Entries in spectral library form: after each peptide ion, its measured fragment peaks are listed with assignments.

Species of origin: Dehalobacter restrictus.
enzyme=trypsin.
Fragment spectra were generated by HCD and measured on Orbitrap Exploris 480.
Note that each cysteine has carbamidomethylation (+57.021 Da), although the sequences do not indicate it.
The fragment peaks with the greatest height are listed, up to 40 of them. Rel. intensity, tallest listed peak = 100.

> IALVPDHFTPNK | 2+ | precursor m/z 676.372
110.071 4 immonium H
129.102 5 y1-H2O
130.086 3 y1-NH3
147.113 4 y1
157.133 20 a2
185.128 85 b2
185.165 14 internal-LV-CO
213.087 2 internal-PD
213.160 4 internal-LV
253.191 15
261.156 4 y2
284.197 6 internal-ALV
298.213 69 b3
350.146 8 internal-PDH
358.209 16 y3
369.286 8 a4
372.196 3 y6²⁺
386.183 3 internal-HFT
397.281 3 b4
428.156 3
459.256 14 y4
469.227 7 y8-H2O²⁺
478.235 26 y8²⁺
497.214 9 internal-PDHF
527.770 6 y9²⁺
529.204 3
570.267 3
580.251 15
598.262 29 internal-PDHFT
606.324 6 y5
697.329 3
743.383 16 y6
809.357 4
827.368 3
858.409 4 y7
937.451 11 y8-H2O
955.462 100 y8
1054.531 12 y9
1167.617 8 y10
1238.651 4 y11
Confidence: very high, 99%

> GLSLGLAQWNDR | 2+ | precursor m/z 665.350
110.071 4
120.081 5
136.076 7
143.118 37 a2
169.134 6
171.113 26 b2
173.128 18 internal-LS-CO
175.119 24 y1
201.123 9 internal-LS
213.123 4
217.137 5
240.135 24 b3-H2O
242.150 3 internal-GLA
258.145 37 b3
297.156 5
308.197 4
315.166 4
325.224 8
326.207 4
328.187 4
343.234 5
353.218 6 b4-H2O
393.213 4
400.255 5 a5
404.189 8 y3
410.240 7 b5-H2O
428.251 4 b5
573.240 3 y4-NH3
590.268 25 y4
700.316 3 y5-H2O
701.300 6 y5-NH3
718.326 30 y5
789.363 70 y6
791.382 4
902.448 24 y7
904.480 3
942.443 6 y8-NH3
959.469 100 y8
1072.554 14 y9
1159.585 19 y10
Confidence: very high, 99%